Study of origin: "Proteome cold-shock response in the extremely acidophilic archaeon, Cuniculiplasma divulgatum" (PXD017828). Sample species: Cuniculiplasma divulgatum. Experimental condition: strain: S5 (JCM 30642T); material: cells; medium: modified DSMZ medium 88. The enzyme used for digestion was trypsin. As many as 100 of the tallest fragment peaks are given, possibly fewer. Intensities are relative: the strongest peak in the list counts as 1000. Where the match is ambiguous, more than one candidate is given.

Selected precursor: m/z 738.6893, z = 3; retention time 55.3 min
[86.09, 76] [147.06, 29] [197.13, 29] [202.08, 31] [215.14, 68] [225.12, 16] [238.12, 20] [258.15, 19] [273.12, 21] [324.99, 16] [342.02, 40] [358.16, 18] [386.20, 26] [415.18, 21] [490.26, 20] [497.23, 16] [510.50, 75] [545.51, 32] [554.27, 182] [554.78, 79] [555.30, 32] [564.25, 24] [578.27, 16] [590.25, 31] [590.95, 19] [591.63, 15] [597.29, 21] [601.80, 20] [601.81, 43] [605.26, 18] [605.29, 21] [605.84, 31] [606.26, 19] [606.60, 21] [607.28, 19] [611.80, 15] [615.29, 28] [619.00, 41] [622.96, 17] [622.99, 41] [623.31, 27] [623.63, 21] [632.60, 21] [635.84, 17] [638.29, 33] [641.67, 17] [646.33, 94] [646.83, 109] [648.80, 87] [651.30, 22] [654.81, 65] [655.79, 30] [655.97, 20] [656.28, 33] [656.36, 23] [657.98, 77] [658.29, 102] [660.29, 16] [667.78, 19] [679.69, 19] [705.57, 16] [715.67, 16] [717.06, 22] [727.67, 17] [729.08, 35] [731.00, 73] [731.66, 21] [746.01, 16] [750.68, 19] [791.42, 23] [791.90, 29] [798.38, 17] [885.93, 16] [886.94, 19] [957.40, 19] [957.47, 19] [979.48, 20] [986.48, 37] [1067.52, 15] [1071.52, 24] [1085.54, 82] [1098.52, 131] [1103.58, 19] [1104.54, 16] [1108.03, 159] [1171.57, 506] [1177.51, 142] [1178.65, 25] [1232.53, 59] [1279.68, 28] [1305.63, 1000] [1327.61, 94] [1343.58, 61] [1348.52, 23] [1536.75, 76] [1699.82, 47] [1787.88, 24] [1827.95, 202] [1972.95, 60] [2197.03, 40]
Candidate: ELSNAYSNIHPFHVDVTDR
P(correct): 90%
Chemical formula: C97H144N28O32; Calculated monoisotopic mass: 2213.0501 Da; Error: -1.8 ppm; Share of listed intensity explained: 10%; Backbone bonds with an ion: 8 of 18; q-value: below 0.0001; Protein match: 3-ketoacyl-(Acyl-carrier-protein) reductase (CSP5_0355, A0A1N5SUW2); Location: 46-64; Taxon: Cuniculiplasma divulgatum; Measured neutral mass: 2213.046 Da
Annotated peaks: 215.14: a2, 225.12: b2-H2O, 273.12: y2-NH3, 490.26: y4, 497.23: b5-H2O, 605.29: y5, 611.80: y10++, 657.98: y17+++, 660.29: b6-H2O, 885.93: y15++, 986.48: y17++, 1067.52: y9-H2O, 1085.54: y9, 1536.75: y13, 1699.82: y14